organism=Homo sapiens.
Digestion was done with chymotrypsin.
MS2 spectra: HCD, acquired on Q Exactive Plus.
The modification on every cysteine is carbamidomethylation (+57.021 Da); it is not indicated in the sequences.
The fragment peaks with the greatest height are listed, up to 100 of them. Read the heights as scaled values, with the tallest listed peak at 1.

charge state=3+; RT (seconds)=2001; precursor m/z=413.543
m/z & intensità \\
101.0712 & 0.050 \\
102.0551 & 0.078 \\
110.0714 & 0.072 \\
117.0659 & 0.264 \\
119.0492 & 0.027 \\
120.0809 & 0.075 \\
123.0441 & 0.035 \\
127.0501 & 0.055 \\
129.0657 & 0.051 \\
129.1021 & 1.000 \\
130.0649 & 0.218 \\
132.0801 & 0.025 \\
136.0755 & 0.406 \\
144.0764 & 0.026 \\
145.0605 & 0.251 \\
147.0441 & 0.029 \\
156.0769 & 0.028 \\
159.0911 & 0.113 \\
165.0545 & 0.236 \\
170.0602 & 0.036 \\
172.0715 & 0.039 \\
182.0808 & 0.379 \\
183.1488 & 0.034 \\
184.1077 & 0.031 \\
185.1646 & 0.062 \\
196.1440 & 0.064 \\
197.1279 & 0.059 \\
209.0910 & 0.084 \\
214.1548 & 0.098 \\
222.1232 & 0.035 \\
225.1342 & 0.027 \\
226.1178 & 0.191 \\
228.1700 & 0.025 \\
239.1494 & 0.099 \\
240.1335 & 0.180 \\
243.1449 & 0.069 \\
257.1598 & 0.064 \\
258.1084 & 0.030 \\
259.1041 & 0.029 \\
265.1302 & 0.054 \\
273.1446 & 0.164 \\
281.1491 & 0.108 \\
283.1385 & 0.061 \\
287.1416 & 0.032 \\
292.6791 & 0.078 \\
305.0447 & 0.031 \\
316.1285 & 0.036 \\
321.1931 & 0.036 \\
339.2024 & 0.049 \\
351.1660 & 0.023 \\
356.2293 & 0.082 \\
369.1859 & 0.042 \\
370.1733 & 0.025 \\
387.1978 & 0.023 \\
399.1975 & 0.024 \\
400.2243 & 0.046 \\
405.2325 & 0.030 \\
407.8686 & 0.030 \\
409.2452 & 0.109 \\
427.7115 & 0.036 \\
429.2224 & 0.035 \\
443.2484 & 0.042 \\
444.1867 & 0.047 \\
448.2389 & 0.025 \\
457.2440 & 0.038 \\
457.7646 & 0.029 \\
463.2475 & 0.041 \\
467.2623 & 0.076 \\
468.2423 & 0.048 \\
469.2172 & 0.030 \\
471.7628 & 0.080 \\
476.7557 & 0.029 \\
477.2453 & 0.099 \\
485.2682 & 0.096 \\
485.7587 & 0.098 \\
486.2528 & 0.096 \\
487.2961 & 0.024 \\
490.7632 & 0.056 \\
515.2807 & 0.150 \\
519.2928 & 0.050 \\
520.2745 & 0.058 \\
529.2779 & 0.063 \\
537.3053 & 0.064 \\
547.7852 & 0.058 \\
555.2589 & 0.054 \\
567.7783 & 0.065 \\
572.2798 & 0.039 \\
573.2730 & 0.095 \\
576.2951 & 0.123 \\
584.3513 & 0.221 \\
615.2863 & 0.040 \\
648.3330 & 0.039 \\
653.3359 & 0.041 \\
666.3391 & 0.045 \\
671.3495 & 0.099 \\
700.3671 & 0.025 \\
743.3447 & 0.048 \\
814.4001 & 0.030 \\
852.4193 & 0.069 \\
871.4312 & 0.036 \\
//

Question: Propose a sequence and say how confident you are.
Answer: SGNKWEQKVY
Chance of being right: 99%

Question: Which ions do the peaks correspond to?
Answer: 182.08: y1; 281.15: y2; 409.25: y3; 537.31: y4; 666.34: y5; 852.42: y6; 490.76: y7++; 547.79: y8++; 576.30: y9++; 145.06: b2; 259.10: b3; 387.20: b4; 573.27: b5; 287.14: b5++; 529.28: b9++; 519.29: y4-H2O; 520.27: y4-NH3; 648.33: y5-H2O; 567.78: y9-NH3++; 127.05: b2-H2O; 369.19: b4-H2O; 370.17: b4-NH3; 555.26: b5-H2O; 117.07: a2; 407.87: p-NH3+++; 356.23: int(QKV); 429.22: int(NKW); 444.19: int(WEQ); 485.27: int(EQKV); 572.28: int(KWEQ); 101.07: imm Q; 102.06: imm E; 136.08: imm Y; 159.09: imm W